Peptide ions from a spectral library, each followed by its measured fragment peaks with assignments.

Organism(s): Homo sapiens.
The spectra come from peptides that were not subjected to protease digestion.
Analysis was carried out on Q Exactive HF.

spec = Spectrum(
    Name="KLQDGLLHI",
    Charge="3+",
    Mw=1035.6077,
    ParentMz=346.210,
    mz=[72.082, 74.098, 76.041, 83.697, 83.702, 84.046, 84.082, 86.098, 88.040, 88.077, 95.087, 97.066, 100.113, 110.072, 120.082, 123.082, 129.103, 130.750, 130.760, 130.768, 130.776, 130.780, 130.787, 132.103, 141.092, 143.119, 166.062, 185.166, 197.167, 208.966, 208.977, 215.181, 217.188, 223.157, 228.161, 234.125, 242.187, 251.152, 251.202, 269.120, 269.163, 282.236, 287.131, 301.146, 310.230, 311.151, 328.240, 329.105, 329.141, 364.237, 370.247, 382.247, 469.388, 485.275, 497.269, 503.404, 505.410, 523.099, 542.297, 588.140, 588.193, 613.575, 742.837, 744.998],
    intensity=[0.228, 0.067, 0.127, 0.100, 0.064, 0.076, 0.222, 1.000, 0.094, 0.049, 0.063, 0.043, 0.039, 0.213, 0.042, 0.034, 0.230, 0.041, 0.031, 0.037, 0.134, 0.033, 0.080, 0.027, 0.027, 0.032, 0.056, 0.030, 0.027, 0.037, 0.040, 0.033, 0.086, 0.055, 0.157, 0.054, 0.036, 0.291, 0.052, 0.030, 0.285, 0.038, 0.031, 0.037, 0.079, 0.045, 0.207, 0.038, 0.072, 0.032, 0.032, 0.244, 0.069, 0.038, 0.028, 0.097, 0.125, 0.055, 0.039, 0.033, 0.030, 0.035, 0.036, 0.034],
    assignment=["", "", "", "", "", "imm(Q-NH3)", "imm(K-NH3)", "imm(L/I)", "imm(D)", "", "", "", "", "imm(H)", "", "", "", "", "", "", "", "", "", "y1", "", "", "", "", "", "", "", "", "", "", "", "", "b2", "y2-H2O", "", "", "y2", "", "", "", "", "", "", "", "", "y3-H2O", "b3", "y3", "", "b4", "", "", "", "", "b5", "", "", "", "", ""]
)
Probability: 99%

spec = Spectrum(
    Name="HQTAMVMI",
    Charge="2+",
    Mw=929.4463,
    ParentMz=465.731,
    mz=[70.066, 72.082, 74.061, 74.097, 83.705, 83.711, 84.045, 86.097, 100.113, 104.053, 115.087, 118.087, 120.081, 123.081, 129.103, 130.777, 130.787, 132.102, 136.076, 167.155, 171.113, 183.149, 188.071, 201.135, 203.122, 211.145, 215.140, 219.136, 251.201, 253.118, 263.143, 266.125, 280.227, 295.166, 308.222, 326.232, 331.165, 367.173, 386.702, 394.717, 398.205, 408.715, 431.136, 431.170, 438.211, 447.251, 448.166, 448.201, 451.260, 523.168, 541.256, 569.250, 613.339, 640.324, 650.306, 668.319, 675.343, 691.378, 701.359, 773.397, 798.411, 817.426, 902.513, 929.507],
    intensity=[0.985, 0.455, 0.128, 0.056, 0.086, 0.060, 0.085, 1.000, 0.072, 0.820, 0.139, 0.047, 0.293, 0.045, 0.141, 0.042, 0.071, 0.557, 0.076, 0.248, 0.049, 0.240, 0.048, 0.062, 0.037, 0.065, 0.038, 0.151, 0.055, 0.085, 0.243, 0.167, 0.053, 0.056, 0.090, 0.271, 0.193, 0.053, 0.140, 0.046, 0.039, 0.064, 0.040, 0.078, 0.117, 0.070, 0.040, 0.041, 0.043, 0.041, 0.041, 0.323, 0.041, 0.070, 0.038, 0.318, 0.089, 0.049, 0.159, 0.137, 0.137, 0.177, 0.166, 0.113],
    assignment=["", "imm(V)", "imm(T)", "", "", "", "imm(Q-NH3)", "imm(L/I)", "", "imm(M)", "", "", "", "", "", "", "", "y1", "", "", "", "", "", "", "", "", "", "", "", "", "y2", "b2", "", "", "", "", "", "b3", "", "", "", "", "", "", "b4", "", "", "", "", "", "a5", "b5", "", "a6", "b6-H2O", "b6", "", "", "", "", "", "", "", ""]
)
Probability: 99%